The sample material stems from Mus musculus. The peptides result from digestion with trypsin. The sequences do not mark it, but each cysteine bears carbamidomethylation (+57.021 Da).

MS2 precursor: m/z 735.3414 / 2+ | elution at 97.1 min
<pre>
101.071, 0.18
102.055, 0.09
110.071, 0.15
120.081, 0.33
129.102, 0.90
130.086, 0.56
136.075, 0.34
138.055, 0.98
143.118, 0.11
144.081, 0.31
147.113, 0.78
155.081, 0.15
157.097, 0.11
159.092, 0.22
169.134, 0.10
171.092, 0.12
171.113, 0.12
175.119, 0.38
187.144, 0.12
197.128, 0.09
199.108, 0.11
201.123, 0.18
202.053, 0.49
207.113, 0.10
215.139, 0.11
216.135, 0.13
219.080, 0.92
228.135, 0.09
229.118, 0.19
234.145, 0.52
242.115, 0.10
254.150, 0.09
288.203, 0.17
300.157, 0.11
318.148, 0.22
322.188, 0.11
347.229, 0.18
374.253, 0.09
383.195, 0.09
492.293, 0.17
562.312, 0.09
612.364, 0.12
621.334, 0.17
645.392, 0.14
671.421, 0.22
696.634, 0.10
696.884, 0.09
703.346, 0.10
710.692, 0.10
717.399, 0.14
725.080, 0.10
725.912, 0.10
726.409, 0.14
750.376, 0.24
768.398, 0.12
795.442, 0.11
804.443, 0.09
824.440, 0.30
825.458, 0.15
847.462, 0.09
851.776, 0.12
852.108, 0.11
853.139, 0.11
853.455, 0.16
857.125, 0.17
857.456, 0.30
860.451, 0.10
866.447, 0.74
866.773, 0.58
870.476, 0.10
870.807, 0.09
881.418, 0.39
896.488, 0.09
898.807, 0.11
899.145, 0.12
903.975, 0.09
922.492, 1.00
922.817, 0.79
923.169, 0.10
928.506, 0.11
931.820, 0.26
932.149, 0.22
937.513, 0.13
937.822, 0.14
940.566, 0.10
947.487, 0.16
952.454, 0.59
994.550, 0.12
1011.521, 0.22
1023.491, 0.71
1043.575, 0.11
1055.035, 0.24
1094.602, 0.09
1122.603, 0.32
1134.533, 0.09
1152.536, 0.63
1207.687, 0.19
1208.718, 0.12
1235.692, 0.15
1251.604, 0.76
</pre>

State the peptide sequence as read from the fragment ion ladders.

The neutral mass of the precursor (m/z 735.3414, 2+) is 1468.668 Da.

y ions read from the C-terminal end; the starting point is water plus a proton (19.018):
y1 175.119: +156.101 = R
y2 322.188: +147.069 = F
y4 492.293: +170.105 = a mass that would fit A + V, or G + L/I
y5 621.334: +129.041 = E
y6 750.376: +129.042 = E
y7 881.418: +131.042 = M
y8 952.454: +71.036 = A
y9 1023.491: +71.037 = A
y10 1152.536: +129.045 = E
y11 1251.604: +99.068 = V
What remains between the final y ion and the whole peptide (MH+)? 218.07 = a mass that would fit A + M(+15.99), or M + S

In the b series, reading runs from the N-terminus and begins at a proton (1.007):
b2 219.080: +218.073 = a mass that would fit A + M(+15.99), or M + S
b3 318.148: +99.068 = V

These singly charged ions give only part of the sequence: {218.073}VEAAMEE{170.105}FR.

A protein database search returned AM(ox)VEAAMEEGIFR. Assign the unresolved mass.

AM(ox) accounts for the 218.073 gap (calc. 218.073).
GI accounts for the 170.105 gap (calc. 170.106).
The whole peptide comes to 1468.669 Da, against 1468.668 measured.

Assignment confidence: 99%
Marked peaks:
- b(2), 219.080
- y(11), 1251.604
- y(9), 1023.491
- y(10), 1152.536
- y(8), 952.454
- y(7), 881.418
- y(1), 175.119
- immonium F, 120.081
- y(6), 750.376
- b(3), 318.148
- y(5), 621.334
- y(4), 492.293
- b(2)-CH4SO, 155.081
- internal VEA, 300.157
- y(2), 322.188
- prec-CH4SO 2+, 703.346
- y(10)-H2O, 1134.533
- b(4)-CH4SO, 383.195
- b(3)-CH4SO, 254.150
- immonium E, 102.055
Likely also present: LGWVRPDLGQLSK (2+), giving y(1) 147.113, b(2) 171.113, y(2) 234.145, y(3) 347.229, b(5) 612.364, y(6) 645.392, b(7) 824.440, b(9) 994.550, b(10) 1122.603, b(11) 1235.692